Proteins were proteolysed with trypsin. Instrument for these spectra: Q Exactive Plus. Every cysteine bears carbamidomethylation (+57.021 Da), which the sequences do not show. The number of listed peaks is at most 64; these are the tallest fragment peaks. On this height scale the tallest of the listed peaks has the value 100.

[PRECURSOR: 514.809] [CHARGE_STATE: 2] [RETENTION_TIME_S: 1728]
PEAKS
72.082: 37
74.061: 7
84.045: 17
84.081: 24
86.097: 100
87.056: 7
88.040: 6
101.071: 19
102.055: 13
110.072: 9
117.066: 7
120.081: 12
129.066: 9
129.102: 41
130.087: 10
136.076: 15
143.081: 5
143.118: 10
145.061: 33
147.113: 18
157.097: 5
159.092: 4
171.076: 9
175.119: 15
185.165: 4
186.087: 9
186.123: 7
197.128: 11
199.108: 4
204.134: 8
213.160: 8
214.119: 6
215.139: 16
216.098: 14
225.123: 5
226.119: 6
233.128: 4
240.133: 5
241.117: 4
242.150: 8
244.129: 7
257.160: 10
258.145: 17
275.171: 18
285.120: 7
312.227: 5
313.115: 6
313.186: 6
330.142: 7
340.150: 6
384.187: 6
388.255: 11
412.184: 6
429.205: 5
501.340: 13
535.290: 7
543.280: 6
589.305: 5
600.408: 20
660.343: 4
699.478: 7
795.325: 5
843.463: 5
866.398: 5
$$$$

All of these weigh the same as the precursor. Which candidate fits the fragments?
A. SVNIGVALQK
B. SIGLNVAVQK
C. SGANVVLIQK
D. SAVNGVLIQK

(C)

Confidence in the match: firm
Peaks accounted for: 72.082: Imm-V; 84.045: Imm-Q-NH3; 84.081: Imm-K-NH3; 86.097: Imm-L/I; 87.056: Imm-N; 101.071: Imm-Q; 117.066: a2; 129.066: internal GA; 129.102: y1-H2O; 130.087: y1-NH3; 145.061: b2; 147.113: y1; 185.165: internal VL-CO; 186.087: internal AN; 186.123: internal NV-CO; 213.160: internal VL; 214.119: internal NV; 216.098: b3; 242.150: internal IQ; 257.160: y2-H2O; 258.145: y2-NH3; 275.171: y2; 312.227: internal VVL; 313.115: b4-NH3; 313.186: internal NVV; 330.142: b4; 388.255: y3; 412.184: b5-NH3; 429.205: b5; 501.340: y4; 600.408: y5; 699.478: y6